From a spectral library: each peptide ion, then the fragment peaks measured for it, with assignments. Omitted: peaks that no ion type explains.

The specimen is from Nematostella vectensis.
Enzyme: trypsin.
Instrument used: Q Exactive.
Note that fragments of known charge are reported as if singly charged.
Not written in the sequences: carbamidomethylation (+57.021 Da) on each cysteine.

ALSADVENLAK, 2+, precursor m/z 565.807
[84.045, 9] = immonium E-H2O;
[84.081, 21] = immonium K-NH3;
[86.097, 100] = immonium L/I;
[87.055, 2] = immonium N;
[102.055, 13] = immonium E;
[129.102, 34] = y1-H2O;
[130.086, 9] = y1-NH3;
[147.113, 18] = y1;
[157.134, 86] = a2;
[185.128, 40] = b2;
[201.124, 24] = y2-NH3;
[218.149, 3] = y2;
[254.149, 9] = b3-H2O;
[272.160, 3] = b3;
[274.104, 2] = internal SAD;
[331.233, 3] = y3;
[445.276, 3] = y4;
[574.320, 6] = y5;
[673.386, 7] = y6;
[788.415, 24] = y7;
[859.448, 10] = y8;
[946.483, 49] = y9
Chance of being right: 99%

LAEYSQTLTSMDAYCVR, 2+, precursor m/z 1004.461
[157.134, 10] = a2;
[175.119, 10] = y1;
[185.128, 30] = b2;
[197.128, 2] = internal TL-H2O;
[201.086, 6] = internal AE;
[215.139, 3] = internal TL;
[216.098, 5] = internal SQ;
[251.102, 2] = internal YS;
[265.118, 3] = internal EY-CO;
[274.186, 3] = y2;
[293.113, 2] = internal EY;
[299.137, 4] = internal SQT-H2O;
[314.171, 31] = b3;
[317.145, 3] = internal SQT;
[364.148, 3] = internal AEY;
[379.162, 4] = internal YSQ;
[434.219, 15] = y3;
[449.238, 6] = a4;
[477.234, 4] = b4;
[480.206, 2] = internal YSQT;
[536.272, 2] = a5;
[564.272, 2] = b5;
[597.281, 7] = y4;
[668.319, 42] = y5;
[757.344, 2] = y13-H2O++;
[775.367, 2] = b7-H2O;
[783.345, 21] = y6;
[793.375, 2] = b7;
[914.384, 20] = y7;
[1001.419, 50] = y8;
[1084.446, 2] = y9-H2O;
[1102.463, 100] = y9;
[1215.547, 56] = y10;
[1316.594, 62] = y11;
[1426.630, 9] = y12-H2O;
[1444.659, 25] = y12;
[1531.679, 41] = y13
Chance of being right: 99%

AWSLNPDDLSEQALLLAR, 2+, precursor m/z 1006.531
[159.092, 9] = immonium W;
[173.129, 5] = internal SL-CO;
[175.119, 6] = y1;
[183.113, 3] = internal SL-H2O;
[185.128, 2] = internal AL;
[200.139, 3] = internal LN-CO;
[201.123, 6] = internal SL;
[212.103, 3] = internal NP;
[213.087, 2] = internal PD;
[227.175, 2] = internal LL;
[228.134, 6] = internal LN;
[229.118, 2] = internal DL;
[230.129, 3] = a2;
[246.156, 5] = y2;
[258.125, 11] = b2;
[315.167, 6] = internal SLN;
[327.144, 11] = b3-H2O;
[328.113, 3] = internal PDD;
[345.156, 10] = b3;
[359.241, 7] = y3;
[440.226, 5] = b4-H2O;
[472.326, 5] = y4;
[555.257, 3] = b5-NH3;
[572.282, 3] = b5;
[585.407, 2] = y5;
[656.444, 3] = y6;
[784.502, 5] = y7;
[913.541, 3] = y8;
[1000.580, 16] = y9;
[1228.697, 6] = y11;
[1343.704, 5] = y12;
[1440.769, 100] = y13;
[1554.810, 21] = y14
Chance of being right: 90%

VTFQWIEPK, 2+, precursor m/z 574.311
[120.081, 100] = immonium F;
[129.102, 40] = y1-H2O;
[130.087, 12] = y1-NH3;
[147.113, 21] = y1;
[159.092, 13] = immonium W;
[173.129, 53] = a2;
[183.113, 16] = b2-H2O;
[201.123, 68] = b2;
[215.139, 20] = internal IE-CO;
[221.128, 14] = internal TF-CO;
[226.155, 8] = y2-H2O;
[243.133, 20] = internal IE;
[244.165, 50] = y2;
[249.124, 8] = internal TF;
[276.134, 25] = internal FQ;
[300.169, 4] = internal WI;
[330.181, 8] = b3-H2O;
[355.198, 25] = y3-H2O;
[373.209, 12] = y3;
[377.183, 7] = internal TFQ;
[429.212, 7] = internal WIE;
[462.212, 7] = internal FQW;
[486.295, 18] = y4;
[563.264, 3] = internal TFQW;
[672.372, 55] = y5;
[782.421, 5] = y6-H2O;
[783.403, 16] = y6-NH3;
[800.426, 33] = y6;
[930.474, 5] = y7-NH3;
[947.497, 81] = y7;
[1048.546, 31] = y8
Chance of being right: 99%